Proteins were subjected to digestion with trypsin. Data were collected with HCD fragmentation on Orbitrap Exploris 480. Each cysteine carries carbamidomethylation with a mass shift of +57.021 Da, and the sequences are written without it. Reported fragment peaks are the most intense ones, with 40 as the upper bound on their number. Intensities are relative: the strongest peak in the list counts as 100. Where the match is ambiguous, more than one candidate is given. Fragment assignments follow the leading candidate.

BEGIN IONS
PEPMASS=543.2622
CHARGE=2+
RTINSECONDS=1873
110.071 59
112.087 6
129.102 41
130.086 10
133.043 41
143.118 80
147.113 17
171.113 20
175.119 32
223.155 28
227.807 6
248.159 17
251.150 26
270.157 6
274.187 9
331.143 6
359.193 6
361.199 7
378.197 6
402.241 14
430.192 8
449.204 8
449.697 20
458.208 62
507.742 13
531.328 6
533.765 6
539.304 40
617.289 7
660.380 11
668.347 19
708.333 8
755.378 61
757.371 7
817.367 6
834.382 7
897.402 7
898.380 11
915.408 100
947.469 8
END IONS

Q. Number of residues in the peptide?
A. Number of residues: 9.

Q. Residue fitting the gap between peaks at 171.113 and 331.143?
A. The two peaks differ by 160.030; this matches cysteine (C) with carbamidomethylation, residue mass 160.031.

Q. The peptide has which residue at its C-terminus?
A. The residue is arginine (R).

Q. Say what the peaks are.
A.
110.071  immonium H
112.087  immonium R-NH3
133.043  immonium C(cam)
143.118  a2
171.113  b2
175.119  y1
270.157  y4++
274.187  y2
331.143  b3
378.197  y6++
402.241  y3
449.204  y7-H2O++
449.697  y7-NH3++
458.208  y7++
507.742  y8++
539.304  y4
668.347  y5
755.378  y6
897.402  y7-H2O
898.380  y7-NH3
915.408  y7

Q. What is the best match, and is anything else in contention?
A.
- AVCSEHQVR [99%]

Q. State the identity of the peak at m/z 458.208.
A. m/z: 458.208 | Ion: y7++ | Description: the last 7 residues (CSEHQVR), charge 2+

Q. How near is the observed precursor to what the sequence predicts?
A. The calculated value is m/z 543.2615, and the resulting error is +1.4 ppm.